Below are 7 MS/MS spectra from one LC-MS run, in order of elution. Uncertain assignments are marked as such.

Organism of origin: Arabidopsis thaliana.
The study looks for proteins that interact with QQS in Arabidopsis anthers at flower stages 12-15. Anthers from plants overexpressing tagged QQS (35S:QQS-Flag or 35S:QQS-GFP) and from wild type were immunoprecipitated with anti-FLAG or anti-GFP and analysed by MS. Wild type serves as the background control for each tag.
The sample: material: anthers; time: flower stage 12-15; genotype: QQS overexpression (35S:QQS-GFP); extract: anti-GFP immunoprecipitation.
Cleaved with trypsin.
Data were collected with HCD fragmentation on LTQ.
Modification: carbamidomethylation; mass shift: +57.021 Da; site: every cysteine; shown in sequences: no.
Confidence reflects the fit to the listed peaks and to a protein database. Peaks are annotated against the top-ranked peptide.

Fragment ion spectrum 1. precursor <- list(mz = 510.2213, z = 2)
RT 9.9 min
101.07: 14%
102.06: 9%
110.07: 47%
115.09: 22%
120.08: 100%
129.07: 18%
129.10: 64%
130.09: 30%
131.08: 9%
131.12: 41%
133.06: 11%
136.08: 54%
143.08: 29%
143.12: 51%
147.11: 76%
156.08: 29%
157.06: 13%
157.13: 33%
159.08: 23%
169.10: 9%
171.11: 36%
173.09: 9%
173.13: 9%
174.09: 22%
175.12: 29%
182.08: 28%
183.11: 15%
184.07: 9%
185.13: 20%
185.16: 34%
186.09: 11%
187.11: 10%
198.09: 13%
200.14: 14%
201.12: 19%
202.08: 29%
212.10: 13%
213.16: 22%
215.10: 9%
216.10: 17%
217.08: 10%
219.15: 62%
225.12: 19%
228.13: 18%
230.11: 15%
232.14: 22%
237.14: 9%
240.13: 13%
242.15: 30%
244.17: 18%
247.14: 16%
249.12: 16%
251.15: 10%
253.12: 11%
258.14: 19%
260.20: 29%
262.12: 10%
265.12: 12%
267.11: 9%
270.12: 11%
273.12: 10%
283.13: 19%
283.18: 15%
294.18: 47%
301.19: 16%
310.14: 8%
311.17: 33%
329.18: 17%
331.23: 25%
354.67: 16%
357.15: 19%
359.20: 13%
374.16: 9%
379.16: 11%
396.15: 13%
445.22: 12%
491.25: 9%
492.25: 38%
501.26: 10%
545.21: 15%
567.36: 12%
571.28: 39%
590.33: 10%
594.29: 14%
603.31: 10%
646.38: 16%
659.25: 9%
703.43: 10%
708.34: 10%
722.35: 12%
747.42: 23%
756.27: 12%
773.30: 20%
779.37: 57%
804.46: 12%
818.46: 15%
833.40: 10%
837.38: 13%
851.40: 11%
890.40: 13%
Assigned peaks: 110.07 (Imm-H); 120.08 (Imm-F); 156.08 (y1); 219.15 (a2); 247.14 (b2); 270.12 (y2); 357.15 (y3); 545.21 (y5); 659.25 (y6); 756.27 (y7-NH3); 773.30 (y7)
Likeliest peptide: VFNNGMSNH [85%] or other [15%]
Mods: none; Mass error: -1.0 ppm

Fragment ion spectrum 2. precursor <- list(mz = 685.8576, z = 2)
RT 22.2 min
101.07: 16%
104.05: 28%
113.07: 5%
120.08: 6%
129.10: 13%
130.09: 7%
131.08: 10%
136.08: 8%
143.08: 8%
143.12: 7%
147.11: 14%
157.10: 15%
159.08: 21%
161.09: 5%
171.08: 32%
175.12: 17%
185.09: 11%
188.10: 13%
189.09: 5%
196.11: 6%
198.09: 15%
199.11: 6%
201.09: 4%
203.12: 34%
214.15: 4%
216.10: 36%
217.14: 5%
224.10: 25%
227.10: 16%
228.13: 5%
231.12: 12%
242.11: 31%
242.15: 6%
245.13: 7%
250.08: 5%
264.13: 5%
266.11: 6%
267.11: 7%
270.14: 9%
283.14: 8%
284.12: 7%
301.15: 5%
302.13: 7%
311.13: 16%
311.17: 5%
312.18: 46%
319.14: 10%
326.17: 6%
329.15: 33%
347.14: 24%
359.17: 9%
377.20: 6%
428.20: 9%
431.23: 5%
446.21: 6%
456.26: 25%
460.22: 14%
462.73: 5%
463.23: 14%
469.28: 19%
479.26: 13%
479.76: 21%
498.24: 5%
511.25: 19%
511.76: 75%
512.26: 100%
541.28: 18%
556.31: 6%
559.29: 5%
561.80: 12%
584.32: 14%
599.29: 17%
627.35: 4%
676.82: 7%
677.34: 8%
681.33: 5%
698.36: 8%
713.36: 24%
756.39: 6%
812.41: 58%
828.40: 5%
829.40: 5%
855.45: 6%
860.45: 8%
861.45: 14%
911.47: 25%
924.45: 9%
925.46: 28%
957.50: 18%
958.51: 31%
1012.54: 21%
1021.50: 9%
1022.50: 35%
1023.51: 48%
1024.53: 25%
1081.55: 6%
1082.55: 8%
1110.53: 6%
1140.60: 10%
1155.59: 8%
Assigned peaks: 101.07 (Imm-Q); 104.05 (Imm-M); 175.12 (y1); 203.12 (a2); 231.12 (b2); 428.20 (b4-H2O); 446.21 (b4); 456.26 (y4); 541.28 (b5-H2O); 559.29 (b5); 561.80 (y10-H2O^2); 584.32 (y5); 677.34 (prec-NH3^2); 713.36 (y6); 1012.54 (y9); 1140.60 (y10)
Likeliest peptide: MVQSLVEQPSPR [95%]
Mods: none; Mass error: -1.3 ppm

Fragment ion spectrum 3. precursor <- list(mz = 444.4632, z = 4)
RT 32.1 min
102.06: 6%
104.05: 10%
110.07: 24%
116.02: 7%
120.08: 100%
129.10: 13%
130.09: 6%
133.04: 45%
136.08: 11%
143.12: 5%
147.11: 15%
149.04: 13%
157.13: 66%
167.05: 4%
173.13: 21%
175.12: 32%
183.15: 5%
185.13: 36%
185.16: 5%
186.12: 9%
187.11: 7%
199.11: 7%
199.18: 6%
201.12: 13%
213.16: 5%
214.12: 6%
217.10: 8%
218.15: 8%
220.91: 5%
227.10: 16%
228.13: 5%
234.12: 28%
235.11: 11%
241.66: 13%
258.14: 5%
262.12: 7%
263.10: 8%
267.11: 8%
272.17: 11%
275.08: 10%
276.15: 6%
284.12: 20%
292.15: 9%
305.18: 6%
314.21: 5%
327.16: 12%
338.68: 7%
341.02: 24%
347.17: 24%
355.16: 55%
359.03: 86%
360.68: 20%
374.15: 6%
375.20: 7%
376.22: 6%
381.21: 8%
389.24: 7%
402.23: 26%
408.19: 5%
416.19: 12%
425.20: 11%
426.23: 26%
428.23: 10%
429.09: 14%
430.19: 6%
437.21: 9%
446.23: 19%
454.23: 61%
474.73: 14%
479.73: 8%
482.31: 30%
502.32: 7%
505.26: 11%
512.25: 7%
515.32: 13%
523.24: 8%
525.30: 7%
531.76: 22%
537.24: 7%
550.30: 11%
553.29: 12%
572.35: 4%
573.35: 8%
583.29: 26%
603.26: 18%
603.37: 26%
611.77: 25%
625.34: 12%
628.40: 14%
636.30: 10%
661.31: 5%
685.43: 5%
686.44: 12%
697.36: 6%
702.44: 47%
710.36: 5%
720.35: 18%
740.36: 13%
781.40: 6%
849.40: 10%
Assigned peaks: 102.06 (Imm-E); 110.07 (Imm-H); 133.04 (Imm-C(cam)); 175.12 (y1); 199.11 (a2); 227.10 (b2); 228.13 (int(GAV)); 284.12 (b3); 292.15 (y5^2); 327.16 (a4); 347.17 (y3); 355.16 (b4); 360.68 (y6^2); 374.15 (int(VCN)); 408.19 (y10^3); 416.19 (y7-H2O^2); 425.20 (y7^2); 426.23 (a5); 446.23 (y4); 454.23 (b5); 474.73 (y8^2); 523.24 (y9-NH3^2); 525.30 (a6); 531.76 (y9^2); 553.29 (b6); 583.29 (y5); 603.26 (y10-NH3^2); 611.77 (y10^2); 661.31 (y11^2); 720.35 (y6); 849.40 (y7)
Likeliest peptide: PEGAVVCNVEHHVGDR [99%]
Mods: only the fixed ones; Mass error: +1.1 ppm; Protein's organism: Arabidopsis thaliana

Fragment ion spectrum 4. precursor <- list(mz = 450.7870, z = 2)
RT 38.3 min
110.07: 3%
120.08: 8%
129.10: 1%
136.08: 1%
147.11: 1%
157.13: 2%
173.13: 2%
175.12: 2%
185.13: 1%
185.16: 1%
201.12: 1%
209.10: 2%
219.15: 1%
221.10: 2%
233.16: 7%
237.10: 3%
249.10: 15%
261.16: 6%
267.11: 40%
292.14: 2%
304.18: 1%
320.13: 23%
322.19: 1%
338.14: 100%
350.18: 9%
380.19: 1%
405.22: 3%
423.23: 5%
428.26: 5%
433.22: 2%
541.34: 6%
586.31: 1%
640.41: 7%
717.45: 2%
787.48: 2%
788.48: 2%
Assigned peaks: 120.08 (Imm-F); 175.12 (y1); 233.16 (a2); 261.16 (b2); 428.26 (y4); 541.34 (y5); 640.41 (y6); 787.48 (y7); 788.48 (y7 iso1)
Likeliest peptide: IFVIGPVR [90%]
Mods: none; Mass error: +0.2 ppm

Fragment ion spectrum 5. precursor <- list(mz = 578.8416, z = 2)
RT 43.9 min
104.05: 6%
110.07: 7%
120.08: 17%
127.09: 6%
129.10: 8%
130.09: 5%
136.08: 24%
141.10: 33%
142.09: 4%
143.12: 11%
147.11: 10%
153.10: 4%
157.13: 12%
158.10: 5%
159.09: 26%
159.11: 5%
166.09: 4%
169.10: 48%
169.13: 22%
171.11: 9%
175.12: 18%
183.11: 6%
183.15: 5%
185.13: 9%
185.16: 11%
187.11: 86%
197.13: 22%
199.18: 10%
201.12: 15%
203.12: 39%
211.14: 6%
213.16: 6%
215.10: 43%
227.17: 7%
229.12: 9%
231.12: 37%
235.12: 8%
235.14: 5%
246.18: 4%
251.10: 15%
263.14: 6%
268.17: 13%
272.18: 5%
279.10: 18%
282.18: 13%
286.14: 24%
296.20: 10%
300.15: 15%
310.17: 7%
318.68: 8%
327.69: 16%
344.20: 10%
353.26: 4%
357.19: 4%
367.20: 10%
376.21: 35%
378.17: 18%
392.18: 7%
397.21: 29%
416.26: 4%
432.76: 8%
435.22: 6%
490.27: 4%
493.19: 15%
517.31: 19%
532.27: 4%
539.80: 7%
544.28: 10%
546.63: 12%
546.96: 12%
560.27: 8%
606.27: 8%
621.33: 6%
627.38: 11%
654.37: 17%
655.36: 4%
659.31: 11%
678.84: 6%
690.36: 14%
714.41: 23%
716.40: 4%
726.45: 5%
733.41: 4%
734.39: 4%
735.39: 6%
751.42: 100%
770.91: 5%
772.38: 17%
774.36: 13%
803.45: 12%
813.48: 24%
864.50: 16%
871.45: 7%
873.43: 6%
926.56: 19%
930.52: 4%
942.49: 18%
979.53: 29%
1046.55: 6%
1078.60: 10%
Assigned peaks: 104.05 (Imm-M); 175.12 (y1); 203.12 (a2); 231.12 (b2); 344.20 (b3); 627.38 (y5); 714.41 (y6); 813.48 (y7); 926.56 (y8)
Likeliest peptide: MVIVSPILER [80%] or other [20%]

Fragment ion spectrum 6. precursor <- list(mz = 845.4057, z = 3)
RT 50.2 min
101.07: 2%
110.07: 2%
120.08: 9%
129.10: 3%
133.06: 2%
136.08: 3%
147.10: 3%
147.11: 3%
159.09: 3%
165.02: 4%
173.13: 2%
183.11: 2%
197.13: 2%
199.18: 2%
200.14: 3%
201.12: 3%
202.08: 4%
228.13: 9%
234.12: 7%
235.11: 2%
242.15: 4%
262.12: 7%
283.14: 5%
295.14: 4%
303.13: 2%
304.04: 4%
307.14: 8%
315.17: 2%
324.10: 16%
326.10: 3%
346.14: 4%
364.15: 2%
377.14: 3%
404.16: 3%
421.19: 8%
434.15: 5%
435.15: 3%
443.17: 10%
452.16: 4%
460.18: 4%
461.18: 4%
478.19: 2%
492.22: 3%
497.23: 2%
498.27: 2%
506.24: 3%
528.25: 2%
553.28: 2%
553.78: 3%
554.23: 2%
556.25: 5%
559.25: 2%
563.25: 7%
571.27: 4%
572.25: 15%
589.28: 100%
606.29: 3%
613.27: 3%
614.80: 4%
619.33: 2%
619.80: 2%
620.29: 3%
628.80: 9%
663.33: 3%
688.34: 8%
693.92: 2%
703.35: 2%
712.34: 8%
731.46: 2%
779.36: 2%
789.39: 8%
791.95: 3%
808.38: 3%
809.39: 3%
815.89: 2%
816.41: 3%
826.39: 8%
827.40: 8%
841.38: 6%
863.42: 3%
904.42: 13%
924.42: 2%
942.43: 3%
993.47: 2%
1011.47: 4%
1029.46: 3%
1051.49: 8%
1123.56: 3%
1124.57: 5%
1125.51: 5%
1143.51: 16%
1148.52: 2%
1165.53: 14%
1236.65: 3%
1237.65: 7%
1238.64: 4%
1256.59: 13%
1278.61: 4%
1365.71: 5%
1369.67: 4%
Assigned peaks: 110.07 (Imm-H); 120.08 (Imm-F); 129.10 (y1-H2O); 147.11 (y1); 159.09 (Imm-W); 173.13 (int(TV-CO)); 183.11 (int(TV-H2O)); 197.13 (int(VP)); 200.14 (int(NI-CO)); 201.12 (int(TV)); 202.08 (int(SN)); 228.13 (int(NI)); 234.12 (int(NF-CO)); 262.12 (int(NF)); 283.14 (int(PAN)); 295.14 (y5^2); 303.13 (int(TSN)); 307.14 (y2); 315.17 (int(SNI)); 346.14 (int(FDT-H2O)); 364.15 (int(FDT)); 377.14 (int(NFD)); 404.16 (y3-NH3); 421.19 (y3); 443.17 (b3); 478.19 (int(NFDT)); 492.22 (y4); 506.24 (b9-H2O^2); 528.25 (a4); 556.25 (b4); 563.25 (b10-H2O^2); 572.25 (b10^2); 589.28 (y5); 613.27 (b5); 619.80 (b11-H2O^2); 620.29 (b11-NH3^2); 628.80 (b11^2); 688.34 (y6); 712.34 (b6); 789.39 (y7); 815.89 (b14^2); 841.38 (b7); 904.42 (y8); 924.42 (b8-H2O); 942.43 (b8); 1029.46 (b9); 1051.49 (y9); 1125.51 (b10-H2O); 1143.51 (b10); 1165.53 (y10); 1256.59 (b11); 1278.61 (y11); 1369.67 (b12)
Likeliest peptide: SW[Dioxidation]HLGVETSNIINFDTVPANCK [85%] or other [15%]
Mods: dioxidation on W2; Mass error: +1.8 ppm

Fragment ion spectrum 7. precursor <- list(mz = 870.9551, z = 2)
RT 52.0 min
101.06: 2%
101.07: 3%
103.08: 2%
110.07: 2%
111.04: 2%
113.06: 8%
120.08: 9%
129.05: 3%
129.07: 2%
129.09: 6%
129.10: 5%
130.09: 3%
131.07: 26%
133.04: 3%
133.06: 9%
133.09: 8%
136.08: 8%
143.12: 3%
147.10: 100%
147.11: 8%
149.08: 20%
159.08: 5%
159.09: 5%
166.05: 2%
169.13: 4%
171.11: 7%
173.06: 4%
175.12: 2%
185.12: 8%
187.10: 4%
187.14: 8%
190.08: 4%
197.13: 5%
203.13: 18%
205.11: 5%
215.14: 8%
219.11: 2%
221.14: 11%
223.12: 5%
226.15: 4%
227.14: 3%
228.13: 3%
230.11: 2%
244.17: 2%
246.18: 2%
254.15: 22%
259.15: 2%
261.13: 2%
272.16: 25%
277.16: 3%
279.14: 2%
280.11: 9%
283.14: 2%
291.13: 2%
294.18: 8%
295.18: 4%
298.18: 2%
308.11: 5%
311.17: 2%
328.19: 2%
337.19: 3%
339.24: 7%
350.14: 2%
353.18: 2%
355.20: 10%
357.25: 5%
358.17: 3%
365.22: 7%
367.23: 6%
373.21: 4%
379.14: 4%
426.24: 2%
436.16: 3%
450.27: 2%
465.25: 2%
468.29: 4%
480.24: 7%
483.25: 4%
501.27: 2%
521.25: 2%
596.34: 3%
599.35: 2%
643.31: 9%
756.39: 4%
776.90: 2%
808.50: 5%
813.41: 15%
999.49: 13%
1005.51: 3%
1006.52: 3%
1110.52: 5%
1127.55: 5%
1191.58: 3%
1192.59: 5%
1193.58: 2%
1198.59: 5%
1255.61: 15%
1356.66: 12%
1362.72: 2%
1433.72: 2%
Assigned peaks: 101.07 (Imm-Q); 120.08 (Imm-F); 129.10 (y1-H2O); 130.09 (y1-NH3); 136.08 (Imm-Y); 143.12 (a2); 147.11 (y1); 159.09 (Imm-W); 171.11 (b2); 230.11 (int(TGA)); 244.17 (a3); 254.15 (b3-H2O); 272.16 (b3); 294.18 (y2); 350.14 (int(YDA)); 358.17 (int(TGAQ)); 365.22 (y3); 367.23 (b4-H2O); 373.21 (int(GTLT)); 468.29 (b5-H2O); 480.24 (y4); 596.34 (b7-H2O); 643.31 (y5); 756.39 (y6); 776.90 (y14-H2O^2); 813.41 (y7); 999.49 (y8); 1110.52 (y9-NH3); 1127.55 (y9); 1198.59 (y10); 1255.61 (y11); 1356.66 (y12)
Likeliest peptide: IGTLTGAQWGLYDAFK [99%]
Mods: none; Mass error: +4.2 ppm; Protein's organism: Arabidopsis thaliana